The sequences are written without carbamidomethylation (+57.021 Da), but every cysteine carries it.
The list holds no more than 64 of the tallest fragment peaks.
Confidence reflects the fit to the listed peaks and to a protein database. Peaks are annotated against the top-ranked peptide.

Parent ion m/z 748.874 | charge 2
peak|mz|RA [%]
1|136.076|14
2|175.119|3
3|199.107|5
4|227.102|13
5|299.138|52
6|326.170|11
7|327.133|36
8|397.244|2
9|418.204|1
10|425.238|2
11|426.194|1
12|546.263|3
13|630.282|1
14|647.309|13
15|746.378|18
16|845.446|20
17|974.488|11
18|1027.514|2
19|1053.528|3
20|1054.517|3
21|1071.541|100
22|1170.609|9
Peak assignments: [(1071.54, "y9"), (299.14, "a2"), (327.13, "b2"), (845.45, "y7"), (746.38, "y6"), (136.08, "imm Y"), (647.31, "y5"), (227.10, "internal PE"), (974.49, "y8"), (326.17, "internal VPE"), (1170.61, "y10"), (199.11, "internal PE-CO"), (1053.53, "y9-H2O"), (1054.52, "y9-NH3"), (546.26, "y4"), (175.12, "y1"), (425.24, "internal VPEV"), (418.20, "y3"), (630.28, "y5-NH3")]
Proposed sequence: YYVPEVVTQNER, probability 99%
Mods: none | Intensity explained: 99% | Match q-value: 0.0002 | Observed mass: 1495.733 Da | Order not fixed by the main ion series: N10-E11

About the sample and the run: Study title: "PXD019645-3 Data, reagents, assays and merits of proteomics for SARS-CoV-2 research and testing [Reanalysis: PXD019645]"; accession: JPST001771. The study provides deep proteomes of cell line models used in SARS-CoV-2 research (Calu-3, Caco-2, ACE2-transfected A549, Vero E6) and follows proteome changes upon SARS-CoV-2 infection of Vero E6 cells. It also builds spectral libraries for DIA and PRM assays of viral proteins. Sample conditions: material: cells. Digestion was done with trypsin. The instrument in this experiment was Orbitrap Fusion Lumos.